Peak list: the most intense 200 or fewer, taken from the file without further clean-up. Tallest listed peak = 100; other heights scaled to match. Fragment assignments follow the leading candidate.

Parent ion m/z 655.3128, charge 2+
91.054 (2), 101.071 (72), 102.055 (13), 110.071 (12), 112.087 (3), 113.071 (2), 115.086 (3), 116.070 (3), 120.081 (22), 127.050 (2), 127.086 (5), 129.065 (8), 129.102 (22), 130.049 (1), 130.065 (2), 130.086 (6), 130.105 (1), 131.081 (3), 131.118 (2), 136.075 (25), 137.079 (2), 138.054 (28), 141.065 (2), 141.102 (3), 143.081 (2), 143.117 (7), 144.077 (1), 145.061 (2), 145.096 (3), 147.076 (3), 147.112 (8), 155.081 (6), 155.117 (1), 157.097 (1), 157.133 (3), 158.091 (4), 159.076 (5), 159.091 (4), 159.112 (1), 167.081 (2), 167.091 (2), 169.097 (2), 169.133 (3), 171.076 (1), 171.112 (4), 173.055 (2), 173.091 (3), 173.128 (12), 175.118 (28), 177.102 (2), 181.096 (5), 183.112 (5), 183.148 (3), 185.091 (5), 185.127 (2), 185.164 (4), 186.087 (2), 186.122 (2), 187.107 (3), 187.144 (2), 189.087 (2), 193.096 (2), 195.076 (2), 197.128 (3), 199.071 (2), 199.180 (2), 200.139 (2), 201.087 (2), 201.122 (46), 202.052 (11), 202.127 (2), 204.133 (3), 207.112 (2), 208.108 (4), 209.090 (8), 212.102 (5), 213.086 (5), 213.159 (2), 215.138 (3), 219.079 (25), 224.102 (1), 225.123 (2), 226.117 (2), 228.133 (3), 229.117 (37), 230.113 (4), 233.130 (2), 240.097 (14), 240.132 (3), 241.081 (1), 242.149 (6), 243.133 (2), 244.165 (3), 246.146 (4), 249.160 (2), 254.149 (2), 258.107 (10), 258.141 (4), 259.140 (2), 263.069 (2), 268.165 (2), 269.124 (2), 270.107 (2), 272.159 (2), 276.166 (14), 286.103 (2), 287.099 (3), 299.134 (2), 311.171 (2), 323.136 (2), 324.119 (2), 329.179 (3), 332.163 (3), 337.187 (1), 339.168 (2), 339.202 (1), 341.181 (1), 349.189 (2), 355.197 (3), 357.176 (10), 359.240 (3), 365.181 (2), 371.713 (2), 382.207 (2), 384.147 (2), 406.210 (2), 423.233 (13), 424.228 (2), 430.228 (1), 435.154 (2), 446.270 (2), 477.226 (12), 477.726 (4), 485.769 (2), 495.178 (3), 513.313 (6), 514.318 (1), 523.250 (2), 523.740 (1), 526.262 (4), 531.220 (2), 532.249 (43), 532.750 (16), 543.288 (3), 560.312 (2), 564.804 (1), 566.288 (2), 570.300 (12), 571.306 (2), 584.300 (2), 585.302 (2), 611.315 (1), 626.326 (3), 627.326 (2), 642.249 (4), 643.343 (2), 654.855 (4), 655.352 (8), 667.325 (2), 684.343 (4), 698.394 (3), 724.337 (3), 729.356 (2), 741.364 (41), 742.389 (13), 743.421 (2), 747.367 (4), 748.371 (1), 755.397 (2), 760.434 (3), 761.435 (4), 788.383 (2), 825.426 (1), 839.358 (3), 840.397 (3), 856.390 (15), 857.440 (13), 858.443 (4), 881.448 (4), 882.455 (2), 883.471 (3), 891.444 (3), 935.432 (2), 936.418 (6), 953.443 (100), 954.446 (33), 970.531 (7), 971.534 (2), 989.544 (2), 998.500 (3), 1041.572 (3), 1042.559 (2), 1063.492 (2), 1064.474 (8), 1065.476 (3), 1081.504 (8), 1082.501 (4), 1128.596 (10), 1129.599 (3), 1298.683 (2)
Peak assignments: y1 at 175.118, y2 at 276.166, y3 at 423.233, y4 at 570.300, y5 at 684.343, y6 at 741.364, y7 at 856.390, y8 at 953.443, y8 2+ at 477.226, y9 at 1081.504, b2 at 229.117, b3 at 357.176, y1-NH3 at 158.091, y2-NH3 at 259.140, y3-NH3 at 406.210, y6-NH3 at 724.337, y7-NH3 at 839.358, y8-H2O at 935.432, y8-NH3 at 936.418, y9-H2O at 1063.492, y9-NH3 at 1064.474, y9-H2O 2+ at 532.249, b3-H2O at 339.168, a2 at 201.122, a3 at 329.179, DG-CO internal at 145.061, DG internal at 173.055, PD-CO internal at 185.091, PD internal at 213.086, QP internal at 226.117, EQ-CO internal at 230.113, EQ-H2O internal at 240.097, EQ internal at 258.107, PDG internal at 270.107, DGN internal at 287.099, PDGN internal at 384.147, PDGNF internal at 531.220, immonium Q at 101.071, immonium E at 102.055, immonium R-NH3 at 112.087, immonium F at 120.081, a2 iso1 at 202.127, y8 2+ iso1 at 477.726, y9-H2O 2+ iso1 at 532.750, y4 iso1 at 571.306, y8 iso1 at 954.446, y9-NH3 iso1 at 1065.476, y9 iso1 at 1082.501
Candidate sequences:
* VEQPDGNFFTR 99%
Elemental formula: C58H84N16O19
Mass error: +0.9 ppm
Backbone bonds with an ion: 9 of 10
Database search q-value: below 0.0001
Observed mass: 1308.611 Da
Order taken from the database: V1-E2
Likely interfering peptide: ATM(ox)DISINSLAR, charge 2, m/z 654.33; its peaks: b2 at 173.091, y3 at 359.240, b4 at 435.154, y4 at 446.270, y5 at 560.312

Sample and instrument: The specimen is from Phaeodactylum tricornutum. Recorded for this sample: material: cells. The protease used was trypsin. Instrument | Q Exactive Plus.